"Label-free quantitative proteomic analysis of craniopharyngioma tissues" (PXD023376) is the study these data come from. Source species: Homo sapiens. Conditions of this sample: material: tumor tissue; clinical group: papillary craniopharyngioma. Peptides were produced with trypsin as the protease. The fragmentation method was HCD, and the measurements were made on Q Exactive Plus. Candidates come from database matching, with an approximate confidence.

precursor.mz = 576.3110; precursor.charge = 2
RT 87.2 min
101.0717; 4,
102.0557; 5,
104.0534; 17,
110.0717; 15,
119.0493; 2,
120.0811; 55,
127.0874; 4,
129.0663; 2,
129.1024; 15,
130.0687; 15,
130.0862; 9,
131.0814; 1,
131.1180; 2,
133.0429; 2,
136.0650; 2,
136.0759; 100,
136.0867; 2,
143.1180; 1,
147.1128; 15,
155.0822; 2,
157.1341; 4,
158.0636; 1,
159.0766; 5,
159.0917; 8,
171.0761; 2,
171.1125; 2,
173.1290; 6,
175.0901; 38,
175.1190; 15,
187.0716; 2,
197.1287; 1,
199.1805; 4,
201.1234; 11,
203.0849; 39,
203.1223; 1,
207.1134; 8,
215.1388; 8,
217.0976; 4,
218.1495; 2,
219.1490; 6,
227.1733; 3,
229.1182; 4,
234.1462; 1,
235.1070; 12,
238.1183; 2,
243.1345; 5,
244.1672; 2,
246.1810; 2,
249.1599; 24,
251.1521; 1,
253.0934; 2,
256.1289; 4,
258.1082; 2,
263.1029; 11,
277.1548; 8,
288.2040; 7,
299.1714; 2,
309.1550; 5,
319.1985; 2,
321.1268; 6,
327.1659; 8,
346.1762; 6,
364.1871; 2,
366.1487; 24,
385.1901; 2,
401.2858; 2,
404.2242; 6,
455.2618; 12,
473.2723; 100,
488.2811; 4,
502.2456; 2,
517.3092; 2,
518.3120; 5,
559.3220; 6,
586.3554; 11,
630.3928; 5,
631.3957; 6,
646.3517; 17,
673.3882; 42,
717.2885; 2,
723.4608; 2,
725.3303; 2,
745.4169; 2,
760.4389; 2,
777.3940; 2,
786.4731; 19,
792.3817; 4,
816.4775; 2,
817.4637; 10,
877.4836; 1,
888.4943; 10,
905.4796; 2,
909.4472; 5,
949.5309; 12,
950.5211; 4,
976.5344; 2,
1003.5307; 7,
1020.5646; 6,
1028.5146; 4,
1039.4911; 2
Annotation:
147.1128,y1
218.1495,y2
319.1985,y3
473.2723,y5
586.3554,y6
673.3882,y7
786.4731,y8
949.5309,y9
1020.5646,y10
203.0849,b2
366.1487,b3
129.1024,y1-H2O
130.0862,y1-NH3
201.1234,y2-NH3
455.2618,y5-H2O
175.0901,a2
127.0874,int PG-CO
131.0814,int GT-CO
155.0822,int PG
159.0766,int GT
207.1134,int AY-CO
235.1070,int AY
238.1183,int PGT-H2O
249.1599,int YL-CO
256.1289,int PGT
277.1548,int YL
327.1659,int PGTA
346.1762,int YLS-H2O
364.1871,int YLS
104.0534,imm M
136.0759,imm Y
Candidates: {"MAYLSIPGTAK": 0.99}
Modifications: none | Monoisotopic mass: 1150.6056 Da | Error: +1.6 ppm | Share of listed intensity explained: 62% | Cleavages seen: 9 of 10 | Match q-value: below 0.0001 | Source protein: Calcium-activated chloride channel regulator 4 (CLCA4, Q14CN2) | Protein's organism: Homo sapiens | Order not fixed by the main ion series: P7-G8